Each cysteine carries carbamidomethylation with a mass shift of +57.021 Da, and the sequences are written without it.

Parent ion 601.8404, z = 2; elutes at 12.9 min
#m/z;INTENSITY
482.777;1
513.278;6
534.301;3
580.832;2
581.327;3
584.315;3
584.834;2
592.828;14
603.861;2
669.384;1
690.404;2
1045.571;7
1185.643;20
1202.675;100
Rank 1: QRLDRPYVR
Confidence in the match: very likely
Mods: none
Chemical formula: C52H87N19O14
Calculated monoisotopic mass: 1201.6680 Da
Share of listed intensity explained: 76%
Bonds covered: 2 of 8
Protein match: NADH-quinone oxidoreductase (nuoG, A0A0H3C8S6)
Measured neutral mass: 1201.666 Da
Order not shown by the fragments: Q1-D4, P6-R9
Peak labels:
b4	513.278
y4	534.301
precursor-H2O²⁺	592.828
b5	669.384
y5	690.404
precursor	1202.675

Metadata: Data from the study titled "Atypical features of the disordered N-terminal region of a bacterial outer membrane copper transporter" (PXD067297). In terms of species, the sample is from Caulobacter vibrioides NA1000. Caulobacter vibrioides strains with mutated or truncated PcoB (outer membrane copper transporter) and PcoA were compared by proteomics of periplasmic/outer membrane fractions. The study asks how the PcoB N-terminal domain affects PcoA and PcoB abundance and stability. Conditions of this sample: strain: NA1000; medium: PYE. Proteins were cut into peptides with trypsin. Spectra from timsTOF Pro.